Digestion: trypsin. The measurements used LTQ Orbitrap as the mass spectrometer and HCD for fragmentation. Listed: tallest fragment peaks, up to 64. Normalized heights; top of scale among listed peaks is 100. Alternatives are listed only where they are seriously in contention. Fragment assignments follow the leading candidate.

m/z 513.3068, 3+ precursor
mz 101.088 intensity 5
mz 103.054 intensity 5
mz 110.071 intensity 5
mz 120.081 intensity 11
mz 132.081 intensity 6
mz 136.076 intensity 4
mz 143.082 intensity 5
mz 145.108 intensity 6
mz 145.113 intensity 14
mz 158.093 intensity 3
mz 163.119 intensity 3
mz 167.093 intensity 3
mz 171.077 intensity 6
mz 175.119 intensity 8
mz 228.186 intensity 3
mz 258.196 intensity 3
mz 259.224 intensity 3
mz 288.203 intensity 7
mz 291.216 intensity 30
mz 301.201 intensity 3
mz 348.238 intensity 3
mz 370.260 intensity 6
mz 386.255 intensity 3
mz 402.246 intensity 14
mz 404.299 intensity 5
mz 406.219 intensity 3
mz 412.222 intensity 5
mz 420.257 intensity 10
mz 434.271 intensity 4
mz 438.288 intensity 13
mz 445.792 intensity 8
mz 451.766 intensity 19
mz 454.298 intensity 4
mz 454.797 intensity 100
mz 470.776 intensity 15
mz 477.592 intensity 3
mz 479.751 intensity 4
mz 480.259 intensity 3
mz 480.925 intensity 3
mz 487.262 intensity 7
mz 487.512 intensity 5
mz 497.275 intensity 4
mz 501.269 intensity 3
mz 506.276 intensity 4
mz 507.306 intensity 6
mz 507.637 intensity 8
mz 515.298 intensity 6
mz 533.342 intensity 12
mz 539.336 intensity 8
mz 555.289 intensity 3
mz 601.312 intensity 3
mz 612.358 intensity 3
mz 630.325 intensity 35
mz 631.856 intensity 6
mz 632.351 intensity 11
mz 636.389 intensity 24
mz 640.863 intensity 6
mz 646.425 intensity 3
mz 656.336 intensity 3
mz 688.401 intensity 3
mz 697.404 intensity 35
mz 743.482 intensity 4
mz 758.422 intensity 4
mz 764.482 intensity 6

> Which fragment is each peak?
y1 +K(itraq4)	291.22
y2 +F	438.29
y3 +T	539.34
y4 +P	636.39
y5 2+ +K(itraq4)	454.80
y8 2+ +QED	640.86
b1 +(itraq4)-L	258.20
b2 +Q	386.26
b3 +E	515.30
b4 +D	630.33
b5 2+ +K(itraq4)	451.77
y5-H2O 2+	445.79
y8-H2O 2+	631.86
y8-NH3 2+	632.35
precursor-H2O 3+	507.31
int K(itraq4)P	370.26
immonium F	120.08
precursor-H2O 3+ isotope	507.64

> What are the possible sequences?
#1 (itraq4)-LQEDK(itraq4)PTFK(itraq4), probability 0.90

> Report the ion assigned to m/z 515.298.
m/z 515.298 corresponds to b3, i.e. the first 3 residues (LQE), charge 1+.